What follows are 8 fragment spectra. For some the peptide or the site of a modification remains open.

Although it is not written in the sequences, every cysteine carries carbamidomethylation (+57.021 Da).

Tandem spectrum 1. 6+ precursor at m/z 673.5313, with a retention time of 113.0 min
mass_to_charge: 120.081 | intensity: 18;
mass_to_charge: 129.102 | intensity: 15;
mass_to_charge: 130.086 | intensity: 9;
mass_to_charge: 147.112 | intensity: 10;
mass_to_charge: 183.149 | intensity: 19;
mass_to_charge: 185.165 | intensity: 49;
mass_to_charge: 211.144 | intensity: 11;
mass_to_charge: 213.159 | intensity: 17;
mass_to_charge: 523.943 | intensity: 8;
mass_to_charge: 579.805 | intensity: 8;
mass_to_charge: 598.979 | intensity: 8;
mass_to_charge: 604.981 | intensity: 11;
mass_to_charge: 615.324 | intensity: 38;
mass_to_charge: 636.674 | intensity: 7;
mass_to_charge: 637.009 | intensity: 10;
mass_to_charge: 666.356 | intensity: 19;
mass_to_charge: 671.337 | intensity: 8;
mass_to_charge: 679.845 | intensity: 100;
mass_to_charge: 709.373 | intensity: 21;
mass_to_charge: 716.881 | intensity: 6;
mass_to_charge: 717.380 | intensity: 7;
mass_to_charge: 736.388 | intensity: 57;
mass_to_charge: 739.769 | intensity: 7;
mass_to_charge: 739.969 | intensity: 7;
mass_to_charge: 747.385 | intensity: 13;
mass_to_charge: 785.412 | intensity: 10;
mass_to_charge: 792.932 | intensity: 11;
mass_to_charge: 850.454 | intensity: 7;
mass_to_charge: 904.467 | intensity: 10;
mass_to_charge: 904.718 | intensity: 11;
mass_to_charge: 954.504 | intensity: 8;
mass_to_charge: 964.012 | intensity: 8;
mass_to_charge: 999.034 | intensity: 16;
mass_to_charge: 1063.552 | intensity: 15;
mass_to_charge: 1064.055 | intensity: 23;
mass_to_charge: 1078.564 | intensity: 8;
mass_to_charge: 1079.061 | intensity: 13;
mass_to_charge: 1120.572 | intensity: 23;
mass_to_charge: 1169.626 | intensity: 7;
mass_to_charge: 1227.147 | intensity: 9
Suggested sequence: VIPIVHRLEQVSSGEHVGSLAENLLEALRSQPQCAAK
Chance of being right: 90%
Modifications: only the fixed ones
Molecular formula: C174H291N53O55S
Precursor mass error: +2.9 ppm
Bonds covered: 9 of 36
Assigned peaks:
y1-H2O 129.102
y1-NH3 130.086
y1 147.112
int IP-CO 183.149
a2 185.165
int IP 211.144
b2 213.159
y10++ 579.805
y11++ 615.324
y12-NH3++ 671.337
y12++ 679.845
y13++ 736.388
y14++ 792.932
y20++ 1078.564
y20++ M+1 1079.061
b22++ 1169.626

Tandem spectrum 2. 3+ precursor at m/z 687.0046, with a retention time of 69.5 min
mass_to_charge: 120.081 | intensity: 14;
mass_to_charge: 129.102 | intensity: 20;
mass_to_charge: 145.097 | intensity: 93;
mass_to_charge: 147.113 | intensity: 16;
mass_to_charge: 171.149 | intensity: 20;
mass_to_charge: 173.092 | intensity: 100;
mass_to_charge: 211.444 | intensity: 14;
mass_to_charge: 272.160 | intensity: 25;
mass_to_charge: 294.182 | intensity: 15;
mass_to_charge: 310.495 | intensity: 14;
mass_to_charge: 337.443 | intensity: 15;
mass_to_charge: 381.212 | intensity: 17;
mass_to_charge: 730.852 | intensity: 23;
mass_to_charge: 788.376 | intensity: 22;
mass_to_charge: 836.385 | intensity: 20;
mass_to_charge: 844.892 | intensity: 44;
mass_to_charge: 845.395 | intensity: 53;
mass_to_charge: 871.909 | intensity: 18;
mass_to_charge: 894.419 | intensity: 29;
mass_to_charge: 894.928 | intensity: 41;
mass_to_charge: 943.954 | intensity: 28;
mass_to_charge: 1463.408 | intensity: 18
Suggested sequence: TAVVNNFFRNGTDNQSFK
Chance of being right: 90%
Modifications: none
Molecular formula: C90H135N27O29
Precursor mass error: +0.0 ppm
Bonds covered: 7 of 17
Assigned peaks:
Imm-F 120.081
y1-H2O 129.102
a2 145.097
y1 147.113
b2 173.092
b3 272.160
y2 294.182
y3 381.212
y12++ 730.852
y14-NH3++ 836.385
y14++ 844.892
y14++ M+1 845.395
y15++ 894.419
y15++ M+1 894.928
y16++ 943.954

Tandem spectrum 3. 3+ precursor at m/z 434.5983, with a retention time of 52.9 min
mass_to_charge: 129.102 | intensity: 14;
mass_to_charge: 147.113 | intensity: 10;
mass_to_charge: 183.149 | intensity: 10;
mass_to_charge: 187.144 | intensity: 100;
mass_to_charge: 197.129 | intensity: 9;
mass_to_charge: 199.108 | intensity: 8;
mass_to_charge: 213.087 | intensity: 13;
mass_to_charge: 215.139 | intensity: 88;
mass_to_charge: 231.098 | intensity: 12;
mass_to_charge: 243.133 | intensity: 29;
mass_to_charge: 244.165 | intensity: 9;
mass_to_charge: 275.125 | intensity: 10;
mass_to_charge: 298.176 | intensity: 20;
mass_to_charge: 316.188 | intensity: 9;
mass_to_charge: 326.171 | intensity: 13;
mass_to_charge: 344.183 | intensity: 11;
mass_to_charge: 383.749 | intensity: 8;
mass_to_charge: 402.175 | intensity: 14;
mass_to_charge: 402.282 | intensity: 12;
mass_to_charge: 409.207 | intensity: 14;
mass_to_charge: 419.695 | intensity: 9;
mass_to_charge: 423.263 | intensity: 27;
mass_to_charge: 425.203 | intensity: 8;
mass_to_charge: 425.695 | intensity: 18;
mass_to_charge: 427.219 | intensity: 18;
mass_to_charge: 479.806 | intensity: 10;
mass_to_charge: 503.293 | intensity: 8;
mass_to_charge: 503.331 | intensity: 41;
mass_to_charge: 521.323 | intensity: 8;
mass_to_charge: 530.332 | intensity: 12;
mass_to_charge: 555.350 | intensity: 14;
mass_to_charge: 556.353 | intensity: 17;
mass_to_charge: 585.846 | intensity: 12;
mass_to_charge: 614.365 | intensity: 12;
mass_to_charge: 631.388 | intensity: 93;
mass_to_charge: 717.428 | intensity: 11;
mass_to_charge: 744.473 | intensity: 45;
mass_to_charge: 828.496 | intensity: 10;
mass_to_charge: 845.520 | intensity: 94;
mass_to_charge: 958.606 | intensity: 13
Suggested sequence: IETLTIQTVRK
Chance of being right: 99%
Modifications: none
Molecular formula: C57H104N16O18
Precursor mass error: +1.2 ppm
Bonds covered: 8 of 10
Assigned peaks:
y1-H2O 129.102
y1 147.113
int ET-H2O 213.087
a2 215.139
int ET 231.098
b2 243.133
a3 316.188
b3-H2O 326.171
b3 344.183
y3 402.282
y7++ 423.263
y8++ 479.806
y4 503.331
y9-H2O++ 521.323
y9++ 530.332
y10-H2O++ 585.846
y5-NH3 614.365
y5 631.388
y6 744.473
y7-NH3 828.496
y7 845.520
y8 958.606

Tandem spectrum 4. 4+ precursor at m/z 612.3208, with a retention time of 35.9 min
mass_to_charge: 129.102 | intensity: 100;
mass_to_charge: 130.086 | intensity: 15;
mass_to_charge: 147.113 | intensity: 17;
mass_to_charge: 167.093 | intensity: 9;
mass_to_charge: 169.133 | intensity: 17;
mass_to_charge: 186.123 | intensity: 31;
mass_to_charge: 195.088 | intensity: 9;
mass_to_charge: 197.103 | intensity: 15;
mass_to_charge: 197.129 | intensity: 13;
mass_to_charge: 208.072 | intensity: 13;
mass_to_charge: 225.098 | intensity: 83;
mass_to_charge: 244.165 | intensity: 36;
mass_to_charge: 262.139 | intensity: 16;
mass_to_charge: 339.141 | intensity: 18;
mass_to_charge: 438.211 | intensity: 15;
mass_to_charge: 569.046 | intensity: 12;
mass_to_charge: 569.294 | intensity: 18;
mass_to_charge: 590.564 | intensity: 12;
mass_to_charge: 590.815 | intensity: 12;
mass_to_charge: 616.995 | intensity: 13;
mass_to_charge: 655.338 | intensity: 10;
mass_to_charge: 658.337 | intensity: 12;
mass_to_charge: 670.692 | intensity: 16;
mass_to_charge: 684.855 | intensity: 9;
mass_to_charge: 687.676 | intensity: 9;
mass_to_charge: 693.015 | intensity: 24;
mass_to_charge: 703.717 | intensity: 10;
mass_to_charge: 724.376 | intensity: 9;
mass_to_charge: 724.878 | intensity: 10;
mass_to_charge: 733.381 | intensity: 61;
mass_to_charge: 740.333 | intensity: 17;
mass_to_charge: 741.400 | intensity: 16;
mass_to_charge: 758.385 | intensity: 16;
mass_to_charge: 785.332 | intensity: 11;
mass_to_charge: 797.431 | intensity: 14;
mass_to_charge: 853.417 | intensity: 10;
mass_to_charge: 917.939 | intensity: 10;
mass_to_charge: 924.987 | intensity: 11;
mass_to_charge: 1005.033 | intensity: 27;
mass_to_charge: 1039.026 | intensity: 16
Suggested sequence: SHNVSGTGIKPTHEYARHVLDK
Chance of being right: 90%
Modifications: none
Molecular formula: C106H168N34O33
Precursor mass error: +1.1 ppm
Bonds covered: 11 of 21
Assigned peaks:
y1-H2O 129.102
y1-NH3 130.086
y1 147.113
a2 197.103
b2 225.098
y2 262.139
b3 339.141
b4 438.211
y21++++ 590.564
y21++++ M+1 590.815
b18+++ 658.337
y11++ 684.855
y12-H2O++ 724.376
y12-H2O++ M+1 724.878
y12++ 733.381
b8 740.333
y20+++ 741.400
y13++ 797.431
b9 853.417
y18++ 1005.033

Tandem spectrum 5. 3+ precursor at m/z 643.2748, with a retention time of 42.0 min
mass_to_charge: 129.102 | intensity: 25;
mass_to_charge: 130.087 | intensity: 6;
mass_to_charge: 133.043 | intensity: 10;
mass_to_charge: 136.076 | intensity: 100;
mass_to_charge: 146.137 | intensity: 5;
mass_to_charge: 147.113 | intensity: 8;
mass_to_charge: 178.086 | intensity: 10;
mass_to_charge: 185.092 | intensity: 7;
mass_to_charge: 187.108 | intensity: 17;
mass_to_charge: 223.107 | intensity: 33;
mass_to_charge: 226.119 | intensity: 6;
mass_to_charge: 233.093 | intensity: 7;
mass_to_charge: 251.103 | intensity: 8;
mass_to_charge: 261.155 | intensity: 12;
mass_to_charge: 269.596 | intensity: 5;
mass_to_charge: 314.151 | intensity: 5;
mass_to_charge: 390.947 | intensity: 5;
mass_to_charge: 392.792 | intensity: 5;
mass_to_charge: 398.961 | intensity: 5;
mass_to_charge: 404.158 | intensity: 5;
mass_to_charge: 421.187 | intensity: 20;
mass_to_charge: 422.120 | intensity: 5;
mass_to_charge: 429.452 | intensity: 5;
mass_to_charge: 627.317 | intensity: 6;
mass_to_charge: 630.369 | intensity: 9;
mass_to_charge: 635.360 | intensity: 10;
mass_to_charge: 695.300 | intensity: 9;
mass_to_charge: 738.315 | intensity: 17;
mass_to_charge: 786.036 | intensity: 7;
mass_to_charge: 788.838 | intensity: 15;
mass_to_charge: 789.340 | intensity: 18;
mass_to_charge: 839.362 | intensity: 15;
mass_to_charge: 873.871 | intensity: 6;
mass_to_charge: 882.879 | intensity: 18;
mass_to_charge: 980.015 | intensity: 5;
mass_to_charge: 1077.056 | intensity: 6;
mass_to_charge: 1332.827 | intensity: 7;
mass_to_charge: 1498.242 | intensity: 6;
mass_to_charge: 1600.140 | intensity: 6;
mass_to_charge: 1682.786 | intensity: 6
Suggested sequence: YSTTSSGRFCCSICNK
Chance of being right: 90%
Modifications: only the fixed ones
Molecular formula: C77H122N24O28S3
Precursor mass error: +0.2 ppm
Bonds covered: 7 of 15
Assigned peaks:
y1-H2O 129.102
y1-NH3 130.087
Imm-C(cam) 133.043
Imm-Y 136.076
y1 147.113
a2 223.107
b2-H2O 233.093
b2 251.103
y2 261.155
y3-NH3 404.158
y3 421.187
y12++ 738.315
y13++ 788.838
y13++ M+1 789.340
y14++ 839.362
y15-H2O++ 873.871
y15++ 882.879

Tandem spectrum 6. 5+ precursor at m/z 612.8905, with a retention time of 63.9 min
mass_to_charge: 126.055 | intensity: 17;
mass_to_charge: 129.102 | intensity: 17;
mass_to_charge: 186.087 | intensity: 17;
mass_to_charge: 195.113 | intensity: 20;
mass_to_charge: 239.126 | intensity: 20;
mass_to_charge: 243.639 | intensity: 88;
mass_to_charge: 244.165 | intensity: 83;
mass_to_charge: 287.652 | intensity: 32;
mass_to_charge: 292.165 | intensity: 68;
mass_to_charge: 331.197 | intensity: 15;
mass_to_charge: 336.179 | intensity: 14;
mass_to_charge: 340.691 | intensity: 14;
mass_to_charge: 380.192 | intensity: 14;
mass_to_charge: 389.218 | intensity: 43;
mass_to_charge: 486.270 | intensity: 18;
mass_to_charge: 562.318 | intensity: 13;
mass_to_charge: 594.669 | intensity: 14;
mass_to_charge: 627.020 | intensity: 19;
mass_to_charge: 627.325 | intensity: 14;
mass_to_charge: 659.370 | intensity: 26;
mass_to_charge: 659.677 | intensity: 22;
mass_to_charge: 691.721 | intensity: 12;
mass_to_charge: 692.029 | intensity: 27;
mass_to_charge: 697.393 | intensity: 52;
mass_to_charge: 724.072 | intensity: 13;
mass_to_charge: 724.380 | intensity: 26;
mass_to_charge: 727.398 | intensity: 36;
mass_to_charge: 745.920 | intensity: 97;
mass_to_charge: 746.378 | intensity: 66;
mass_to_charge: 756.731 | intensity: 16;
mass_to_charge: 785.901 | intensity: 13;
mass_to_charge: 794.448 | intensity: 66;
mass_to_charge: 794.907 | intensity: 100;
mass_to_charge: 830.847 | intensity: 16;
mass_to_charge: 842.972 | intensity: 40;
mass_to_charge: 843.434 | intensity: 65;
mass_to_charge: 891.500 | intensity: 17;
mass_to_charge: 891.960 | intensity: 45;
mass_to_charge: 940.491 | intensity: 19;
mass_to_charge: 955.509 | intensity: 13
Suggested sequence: KLLEGGEIDAMDDSSQTSDSRVHVMDPK
Chance of being right: 60%
Assigned peaks:
y1-H2O 129.102
y2 244.165
b7 727.398
b9 955.509

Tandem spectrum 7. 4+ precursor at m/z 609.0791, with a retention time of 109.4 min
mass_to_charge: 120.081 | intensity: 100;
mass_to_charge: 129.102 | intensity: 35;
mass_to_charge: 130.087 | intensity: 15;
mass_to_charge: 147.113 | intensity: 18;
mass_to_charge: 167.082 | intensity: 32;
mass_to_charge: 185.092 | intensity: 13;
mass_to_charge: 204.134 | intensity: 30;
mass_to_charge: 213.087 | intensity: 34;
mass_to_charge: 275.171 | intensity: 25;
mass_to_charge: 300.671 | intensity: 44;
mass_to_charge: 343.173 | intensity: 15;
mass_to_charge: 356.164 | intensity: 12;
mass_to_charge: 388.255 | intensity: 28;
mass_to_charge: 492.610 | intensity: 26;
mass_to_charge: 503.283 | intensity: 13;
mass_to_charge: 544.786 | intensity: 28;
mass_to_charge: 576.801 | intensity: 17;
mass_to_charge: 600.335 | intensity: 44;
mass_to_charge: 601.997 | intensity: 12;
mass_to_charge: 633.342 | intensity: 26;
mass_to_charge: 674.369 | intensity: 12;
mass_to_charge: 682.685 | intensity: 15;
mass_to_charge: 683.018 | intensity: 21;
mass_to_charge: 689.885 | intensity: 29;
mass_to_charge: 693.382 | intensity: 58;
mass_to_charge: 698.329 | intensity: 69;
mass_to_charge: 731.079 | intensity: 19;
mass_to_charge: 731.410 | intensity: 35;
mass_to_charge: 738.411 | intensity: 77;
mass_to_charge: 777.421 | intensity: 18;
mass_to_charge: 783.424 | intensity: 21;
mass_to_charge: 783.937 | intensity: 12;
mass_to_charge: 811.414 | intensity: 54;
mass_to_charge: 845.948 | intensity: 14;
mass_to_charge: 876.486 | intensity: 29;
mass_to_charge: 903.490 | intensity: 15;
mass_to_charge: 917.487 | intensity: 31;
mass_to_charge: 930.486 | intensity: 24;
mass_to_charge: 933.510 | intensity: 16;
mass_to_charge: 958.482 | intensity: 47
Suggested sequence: (-17.03)-QMLGERLFPLIQRMHPDLAGK
Chance of being right: 99%
Modifications: cyclisation to pyroglutamate on the N-terminus
Molecular formula: C109H177N31O28S2
Precursor mass error: +2.1 ppm
Bonds covered: 15 of 20
Assigned peaks:
Imm-F 120.081
y1-H2O 129.102
y1-NH3 130.087
y1 147.113
int PD-CO 185.092
y2 204.134
int PD 213.087
y3 275.171
y6++ 300.671
int GER 343.173
b3 356.164
y4 388.255
y13+++ 492.610
y5 503.283
y10++ 576.801
y6 600.335
y11++ 633.342
y17+++ 674.369
b17+++ 682.685
b17+++ M+1 683.018
y12++ 689.885
y18+++ 693.382
b6 698.329
y19+++ 731.079
y19+++ M+1 731.410
y13++ 738.411
b7 811.414
b15++ 917.487
a8 930.486
b8 958.482

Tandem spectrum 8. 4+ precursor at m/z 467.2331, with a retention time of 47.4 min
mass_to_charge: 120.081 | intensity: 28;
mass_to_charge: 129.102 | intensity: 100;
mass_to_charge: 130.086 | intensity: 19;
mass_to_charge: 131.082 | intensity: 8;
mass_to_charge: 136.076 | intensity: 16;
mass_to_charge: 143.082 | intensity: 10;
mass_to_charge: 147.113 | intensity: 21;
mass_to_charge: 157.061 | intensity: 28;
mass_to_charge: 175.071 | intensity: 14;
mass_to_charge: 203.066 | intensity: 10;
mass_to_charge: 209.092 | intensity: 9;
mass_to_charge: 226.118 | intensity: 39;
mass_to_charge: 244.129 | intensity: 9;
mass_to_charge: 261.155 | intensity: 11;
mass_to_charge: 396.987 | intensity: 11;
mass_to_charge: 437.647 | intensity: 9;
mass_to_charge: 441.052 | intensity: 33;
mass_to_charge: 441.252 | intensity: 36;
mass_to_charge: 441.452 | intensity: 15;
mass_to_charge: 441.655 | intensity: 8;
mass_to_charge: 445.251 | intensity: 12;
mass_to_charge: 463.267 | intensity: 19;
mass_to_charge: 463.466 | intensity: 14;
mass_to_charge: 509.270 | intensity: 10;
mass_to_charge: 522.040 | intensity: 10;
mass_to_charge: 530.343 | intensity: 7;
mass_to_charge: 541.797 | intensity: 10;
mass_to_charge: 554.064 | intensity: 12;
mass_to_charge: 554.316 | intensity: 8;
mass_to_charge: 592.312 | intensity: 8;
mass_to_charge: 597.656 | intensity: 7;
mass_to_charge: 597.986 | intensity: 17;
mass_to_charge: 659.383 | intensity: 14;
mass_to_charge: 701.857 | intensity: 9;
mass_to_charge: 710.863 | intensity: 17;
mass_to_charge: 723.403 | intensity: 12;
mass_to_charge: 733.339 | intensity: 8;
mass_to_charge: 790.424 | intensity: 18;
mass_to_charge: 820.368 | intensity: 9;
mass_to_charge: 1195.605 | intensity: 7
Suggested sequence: SDDKPQYTAHTITFNK
Chance of being right: 90%
Modifications: none
Molecular formula: C82H124N22O28
Precursor mass error: +4.1 ppm
Bonds covered: 7 of 15
Assigned peaks:
Imm-F 120.081
y1-H2O 129.102
y1-NH3 130.086
y2++ 131.082
Imm-Y 136.076
y1 147.113
a2 175.071
b2 203.066
y2-NH3 244.129
y2 261.155
y4 509.270
y12-H2O++ 701.857
y12++ 710.863
y6 723.403
y10 1195.605

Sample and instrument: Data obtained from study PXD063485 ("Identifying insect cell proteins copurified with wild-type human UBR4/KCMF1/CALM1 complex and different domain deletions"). The sample derives from Trichoplusia ni. Recorded for this sample: strain: High Five cells; material: purified recombinant human UBR4/KCMF1/CALM1 complex with copurified insect proteins; extract: HisTrap affinity and size-exclusion purification. Enzyme: trypsin. Instrument and fragmentation method: Orbitrap Exploris 480, HCD.